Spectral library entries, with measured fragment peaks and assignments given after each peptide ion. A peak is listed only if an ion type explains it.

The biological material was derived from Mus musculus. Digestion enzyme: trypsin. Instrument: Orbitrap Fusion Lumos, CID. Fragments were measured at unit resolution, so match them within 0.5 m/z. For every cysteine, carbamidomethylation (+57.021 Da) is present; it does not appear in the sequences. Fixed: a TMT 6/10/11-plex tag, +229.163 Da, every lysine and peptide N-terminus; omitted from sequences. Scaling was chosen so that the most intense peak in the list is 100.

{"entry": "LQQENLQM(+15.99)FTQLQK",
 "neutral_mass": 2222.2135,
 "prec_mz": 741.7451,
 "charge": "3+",
 "peaks": [[376.20,22,"y1"],[504.26,42,"y2"],[505.22,6,"y2 iso1"],[615.96,39,"b8 2+"],[617.35,23,"y3"],[618.39,5,"y3 iso1"],[689.34,8,"b9 2+"],[728.51,9,"b4 or y4-NH3"],[795.02,10,"b11-H2O 2+"],[846.49,9,"y5"],[851.61,7,"b12-H2O 2+"],[860.62,100,"b12 2+"],[915.65,6,"b13-H2O 2+"],[924.69,11,"b13 2+"],[955.52,8,"b6"],[1083.53,10,"b7"],[1084.52,5,"b7 iso1"],[1230.56,5,"b8"]]}
How sure: 99%

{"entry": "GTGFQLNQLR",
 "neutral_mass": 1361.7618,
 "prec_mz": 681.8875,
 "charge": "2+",
 "peaks": [[592.31,4,"b4"],[643.45,3,"y5"],[673.00,100,"p-H2O 2+"],[720.31,10,"b5"],[805.45,4,"a6"],[833.46,5,"b6"],[947.50,3,"b7"],[975.48,4,"y8"],[1075.49,4,"b8"],[1188.61,5,"b9"]]}
How sure: 99%

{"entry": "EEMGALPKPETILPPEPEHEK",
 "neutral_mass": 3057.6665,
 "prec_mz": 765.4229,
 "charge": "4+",
 "peaks": [[321.69,10,"y3 2+"],[376.25,9,"y1"],[434.81,25,"y5 2+"],[505.22,9,"y2"],[547.75,6,"y7 2+"],[596.34,60,"y8 2+"],[642.30,6,"y3"],[657.99,21,"b8 2+"],[747.34,19,"b5"],[748.39,5,"b5 iso1"],[753.40,6,"y4-H2O"],[821.44,5,"b11 2+"],[860.41,11,"b6"],[868.52,18,"y5"],[869.42,6,"y5 iso1"],[878.06,34,"b12 2+"],[934.62,100,"b13 2+"],[1094.50,9,"y7"],[1095.84,23,"b16 2+"],[1191.57,11,"y8"],[1209.29,6,"b18 2+"]]}
How sure: 99%

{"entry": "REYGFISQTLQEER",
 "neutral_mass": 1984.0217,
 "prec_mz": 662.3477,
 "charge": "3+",
 "peaks": [[304.14,26,"y2"],[441.83,21,"b5 2+"],[498.22,22,"b2-NH3 or b6 2+"],[605.90,42,"b8 2+"],[674.40,22,"y5"],[712.85,22,"b10 2+"],[775.32,54,"y6"],[776.74,29,"b11 2+"],[800.50,40,"y13 2+"],[841.61,100,"b12 2+"],[906.00,44,"b13 2+"],[990.45,20,"y8"]]}
How sure: 99%